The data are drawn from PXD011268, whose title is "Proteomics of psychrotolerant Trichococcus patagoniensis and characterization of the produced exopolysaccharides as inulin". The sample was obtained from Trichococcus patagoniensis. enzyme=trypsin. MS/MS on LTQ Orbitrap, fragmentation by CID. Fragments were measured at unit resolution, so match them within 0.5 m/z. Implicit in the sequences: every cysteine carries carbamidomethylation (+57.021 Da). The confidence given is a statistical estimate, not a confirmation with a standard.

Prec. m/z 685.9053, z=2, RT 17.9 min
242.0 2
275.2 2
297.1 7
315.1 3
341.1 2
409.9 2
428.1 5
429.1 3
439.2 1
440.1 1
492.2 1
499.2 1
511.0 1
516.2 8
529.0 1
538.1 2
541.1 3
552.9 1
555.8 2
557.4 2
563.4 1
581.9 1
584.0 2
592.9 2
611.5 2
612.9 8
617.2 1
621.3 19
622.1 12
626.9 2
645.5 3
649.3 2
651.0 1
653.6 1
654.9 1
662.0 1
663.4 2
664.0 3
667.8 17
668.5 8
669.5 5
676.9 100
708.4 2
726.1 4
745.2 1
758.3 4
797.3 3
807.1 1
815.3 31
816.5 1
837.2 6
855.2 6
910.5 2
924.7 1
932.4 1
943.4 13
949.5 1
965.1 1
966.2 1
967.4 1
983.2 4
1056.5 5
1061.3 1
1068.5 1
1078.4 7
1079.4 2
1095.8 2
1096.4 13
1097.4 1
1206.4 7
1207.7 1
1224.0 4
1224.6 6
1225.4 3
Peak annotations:
* 676.9 = precursor-H2O^2
* 815.3 = y7
* 621.3 = y11^2
* 1096.4 = b10
* 943.4 = y8
* 516.2 = y4
* 297.1 = b3-H2O
* 1078.4 = b10-H2O
* 1206.4 = b11-H2O
* 855.2 = b8
* 428.1 = b4
* 1056.5 = y9
* 983.2 = b9
* 758.3 = y6
* 797.3 = y7-H2O
* 315.1 = b3
* 592.9 = y10^2
* 538.1 = b5-H2O
* 275.2 = y2
* 1097.4 = b10 iso1
* 816.5 = y7 iso1
ID: EGQLKGIEQLKK (99%)
Molecular formula: C60H107N17O19 | Calculated mass: 1369.7929 Da | Explained intensity: 63% | Bonds covered: 9 of 11 | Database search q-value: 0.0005 | Species: Trichococcus patagoniensis | Measured neutral mass: 1369.796 Da | Residues the ladder does not order: I7-E8